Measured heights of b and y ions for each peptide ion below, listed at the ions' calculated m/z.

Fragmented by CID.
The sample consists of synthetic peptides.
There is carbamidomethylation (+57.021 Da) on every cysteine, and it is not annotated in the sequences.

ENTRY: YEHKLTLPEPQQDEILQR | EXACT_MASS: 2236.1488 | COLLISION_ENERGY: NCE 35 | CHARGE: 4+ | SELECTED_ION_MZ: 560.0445
175.119  20 <y(1)>
208.634  40 <y(3)^2>
265.176  80 <y(4)^2>
303.178  160 <y(2)>
329.698  20 <y(5)^2>
387.211  50 <y(6)^2>
416.262  840 <y(3)>
443.245  80 <b(7)^2>
446.235  270 <b(11)^3>
451.241  70 <y(7)^2>
488.921  320 <b(12)^3>
491.771  20 <b(8)^2>
527.263  440 <b(13)^3>
529.346  480 <y(4)>
570.277  360 <b(14)^3>
604.819  50 <b(10)^2>
607.972  670 <b(15)^3>
645.667  260 <b(16)^3>
649.022  10 <y(16)^3>
658.388  180 <y(5)>
668.848  530 <b(11)^2>
676.844  40 <y(11)^2>
688.353  120 <b(17)^3>
732.878  330 <b(12)^2>
773.415  180 <y(6)>
790.391  280 <b(13)^2>
854.912  1000 <b(14)^2>
885.483  40 <b(7)>
901.474  70 <y(7)>
911.455  240 <b(15)^2>
END

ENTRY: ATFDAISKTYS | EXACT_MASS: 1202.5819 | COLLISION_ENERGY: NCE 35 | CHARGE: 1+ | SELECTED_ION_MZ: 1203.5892
435.187  30 <b(4)>
498.256  70 <y(4)>
506.225  80 <b(5)>
585.288  260 <y(5)>
619.309  200 <b(6)>
698.372  40 <y(6)>
706.341  120 <b(7)>
769.409  150 <y(7)>
834.436  200 <b(8)>
884.436  40 <y(8)>
935.483  1000 <b(9)>
1031.504  50 <y(9)>
1098.547  770 <b(10)>
END

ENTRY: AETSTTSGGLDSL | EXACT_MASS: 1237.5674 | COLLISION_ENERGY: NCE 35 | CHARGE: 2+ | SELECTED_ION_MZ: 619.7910
201.087  50 <b(2)>
219.134  130 <y(2)>
302.135  130 <b(3)>
334.161  190 <y(3)>
389.167  110 <b(4)>
447.245  70 <y(4)>
490.214  260 <b(5)>
504.266  160 <y(5)>
561.288  630 <y(6)>
591.262  630 <b(6)>
648.320  1000 <y(7)>
678.294  300 <b(7)>
735.316  90 <b(8)>
749.368  630 <y(8)>
792.337  80 <b(9)>
850.415  300 <y(9)>
905.421  470 <b(10)>
937.447  270 <y(10)>
1020.448  440 <b(11)>
1038.495  150 <y(11)>
1107.480  220 <b(12)>
END

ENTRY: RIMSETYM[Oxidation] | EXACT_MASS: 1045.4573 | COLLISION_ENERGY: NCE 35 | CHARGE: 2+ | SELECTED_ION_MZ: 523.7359
166.053  302 <y(1)>
270.192  23 <b(2)>
329.117  349 <y(2)>
401.233  186 <b(3)>
430.164  233 <y(3)>
441.213  47 <b(7)^2>
488.265  70 <b(4)>
559.207  47 <y(4)>
617.308  279 <b(5)>
646.239  140 <y(5)>
718.355  372 <b(6)>
777.279  23 <y(6)>
881.419  1000 <b(7)>
END

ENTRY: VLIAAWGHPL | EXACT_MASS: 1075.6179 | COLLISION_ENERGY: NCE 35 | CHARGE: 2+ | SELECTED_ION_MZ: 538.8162
213.160  380 <b(2)>
229.155  120 <y(2)>
326.244  240 <b(3)>
340.679  10 <y(6)^2>
366.214  80 <y(3)>
397.281  240 <b(4)>
423.235  620 <y(4)>
424.742  40 <b(8)^2>
432.740  570 <y(8)^2>
468.318  480 <b(5)>
473.269  100 <b(9)^2>
489.282  80 <y(9)^2>
609.314  720 <y(5)>
654.397  470 <b(6)>
680.352  560 <y(6)>
711.419  70 <b(7)>
751.389  750 <y(7)>
848.478  200 <b(8)>
864.473  1000 <y(8)>
945.531  40 <b(9)>
977.557  40 <y(9)>
END

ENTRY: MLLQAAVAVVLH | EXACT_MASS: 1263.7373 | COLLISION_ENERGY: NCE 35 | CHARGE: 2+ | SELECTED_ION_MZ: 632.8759
245.132  250 <b(2)>
269.161  130 <y(2)>
358.216  240 <b(3)>
368.229  440 <y(3)>
454.272  90 <y(9)^2>
467.298  560 <y(4)>
486.274  300 <b(4)>
510.814  740 <y(10)^2>
538.335  820 <y(5)>
557.312  430 <b(5)>
567.356  90 <y(11)^2>
637.403  40 <y(6)>
708.440  860 <y(7)>
727.417  430 <b(7)>
779.477  1000 <y(8)>
798.454  430 <b(8)>
897.523  470 <b(9)>
907.536  600 <y(9)>
996.591  100 <b(10)>
1020.620  520 <y(10)>
1109.675  80 <b(11)>
1133.704  40 <y(11)>
END

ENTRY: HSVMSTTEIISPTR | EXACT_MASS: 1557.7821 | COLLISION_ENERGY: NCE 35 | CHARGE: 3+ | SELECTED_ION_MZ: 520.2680
175.119  30 <y(1)>
276.167  80 <y(2)>
287.171  50 <y(5)^2>
343.713  80 <y(6)^2>
373.219  290 <y(3)>
408.235  40 <y(7)^2>
437.192  140 <b(8)^2>
455.207  20 <b(4)>
458.759  20 <y(8)^2>
460.251  850 <y(4)>
493.734  1000 <b(9)^2>
509.282  10 <y(9)^2>
542.239  10 <b(5)>
550.276  1000 <b(10)^2>
573.336  650 <y(5)>
593.792  430 <b(11)^2>
643.287  30 <b(6)>
686.420  140 <y(6)>
744.334  40 <b(7)>
815.462  40 <y(7)>
873.377  320 <b(8)>
986.461  190 <b(9)>
END

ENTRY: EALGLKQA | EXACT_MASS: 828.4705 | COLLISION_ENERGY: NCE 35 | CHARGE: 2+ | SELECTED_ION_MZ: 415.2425
201.087  140 <b(2)>
218.114  50 <y(2)>
306.689  70 <b(6)^2>
314.171  70 <b(3)>
315.203  110 <y(6)^2>
346.208  1000 <y(3)>
350.721  40 <y(7)^2>
370.719  280 <b(7)^2>
371.193  130 <b(4)>
459.293  60 <y(4)>
484.277  100 <b(5)>
516.314  220 <y(5)>
612.372  90 <b(6)>
629.398  140 <y(6)>
740.430  50 <b(7)>
END